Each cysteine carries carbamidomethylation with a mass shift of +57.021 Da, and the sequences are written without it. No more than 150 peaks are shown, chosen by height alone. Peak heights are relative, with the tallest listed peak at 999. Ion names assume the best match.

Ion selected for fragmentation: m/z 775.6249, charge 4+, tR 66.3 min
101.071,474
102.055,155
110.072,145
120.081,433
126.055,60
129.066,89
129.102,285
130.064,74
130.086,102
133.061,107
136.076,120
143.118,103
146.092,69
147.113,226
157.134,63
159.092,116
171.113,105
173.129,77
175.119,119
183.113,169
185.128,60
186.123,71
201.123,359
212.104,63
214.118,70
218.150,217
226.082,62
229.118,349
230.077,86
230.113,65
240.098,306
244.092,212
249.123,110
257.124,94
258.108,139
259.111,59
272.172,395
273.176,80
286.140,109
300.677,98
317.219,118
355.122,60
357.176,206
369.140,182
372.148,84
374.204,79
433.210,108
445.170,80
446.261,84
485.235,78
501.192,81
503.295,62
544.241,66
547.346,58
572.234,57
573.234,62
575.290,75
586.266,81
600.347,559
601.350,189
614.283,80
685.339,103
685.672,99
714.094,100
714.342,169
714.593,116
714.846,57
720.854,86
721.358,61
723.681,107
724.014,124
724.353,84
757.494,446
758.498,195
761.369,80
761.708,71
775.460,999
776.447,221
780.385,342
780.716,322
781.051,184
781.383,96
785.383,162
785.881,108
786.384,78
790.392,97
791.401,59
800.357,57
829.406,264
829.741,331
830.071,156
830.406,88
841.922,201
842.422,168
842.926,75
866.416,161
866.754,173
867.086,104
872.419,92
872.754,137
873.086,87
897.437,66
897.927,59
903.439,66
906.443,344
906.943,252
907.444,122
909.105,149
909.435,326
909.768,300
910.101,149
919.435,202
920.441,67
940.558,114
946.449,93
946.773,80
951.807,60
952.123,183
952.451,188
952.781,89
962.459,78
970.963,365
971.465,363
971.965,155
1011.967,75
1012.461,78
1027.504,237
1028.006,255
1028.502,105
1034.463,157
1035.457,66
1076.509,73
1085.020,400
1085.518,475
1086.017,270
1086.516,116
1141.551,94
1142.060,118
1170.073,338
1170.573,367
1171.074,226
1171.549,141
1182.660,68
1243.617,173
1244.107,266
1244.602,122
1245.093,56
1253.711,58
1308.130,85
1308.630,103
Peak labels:
101.071,immonium Q
102.055,immonium E
110.072,immonium H
120.081,immonium F
129.102,y1-H2O
130.086,y1-NH3
143.118,internal-GL-CO
147.113,y1
171.113,internal-GL
201.123,a2
218.150,y2
229.118,b2
230.113,internal-QE-CO
240.098,internal-QE-H2O
244.092,internal-DQ
257.124,internal-QQ
258.108,internal-QE
259.111,internal-QE M+1
286.140,internal-GLD
317.219,y3
357.176,b3
433.210,internal-FGLD
446.261,y4
485.235,b4
501.192,internal-DQQE
586.266,y10 2+
614.283,b5
685.339,y17 3+
685.672,y17 3+ M+1
720.854,y12 2+
721.358,y12 2+ M+1
723.681,y18 3+
724.014,y18 3+ M+1
724.353,y18 3+ M+2
761.369,y19 3+
761.708,y19 3+ M+1
780.385,y20 3+
780.716,y20 3+ M+1
781.051,y20 3+ M+2
781.383,y20 3+ M+3
785.383,y13 2+
785.881,y13 2+ M+1
786.384,y13 2+ M+2
790.392,y7
791.401,y7 M+1
800.357,b7-H2O
829.406,y21 3+
829.741,y21 3+ M+1
830.071,y21 3+ M+2
830.406,y21 3+ M+3
841.922,y14 2+
842.422,y14 2+ M+1
842.926,y14 2+ M+2
872.419,y22 3+
872.754,y22 3+ M+1
873.086,y22 3+ M+2
897.437,y15-H2O 2+
897.927,y15-NH3 2+
906.443,y15 2+
906.943,y15 2+ M+1
907.444,y15 2+ M+2
919.435,y8
920.441,y8 M+1
962.459,y16-NH3 2+
970.963,y16 2+
971.465,y16 2+ M+1
971.965,y16 2+ M+2
1027.504,y17 2+
1028.006,y17 2+ M+1
1028.502,y17 2+ M+2
1034.463,y9
1035.457,y9 M+1
1076.509,y18-NH3 2+
1085.020,y18 2+
1085.518,y18 2+ M+1
1086.017,y18 2+ M+2
1086.516,y18 2+ M+3
1141.551,y19 2+
1142.060,y19 2+ M+1
1170.073,y20 2+
1170.573,y20 2+ M+1
1171.074,y20 2+ M+2
1243.617,y21 2+
1308.130,y22 2+
1308.630,y22 2+ M+1
Sequences that fit:
- LDQQEFGLDLEELERLHDESQEEVAK, probability 99%
Mods: none; Elemental formula: C132H207N35O51; Monoisotopic mass: 3098.4680 Da; Organism: Homo sapiens; Neutral mass: 3098.470 Da

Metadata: The sample derives from Homo sapiens. Recorded for this sample: material: ejaculated spermatozoa. Digestion enzyme: trypsin. Peptides were fragmented with HCD.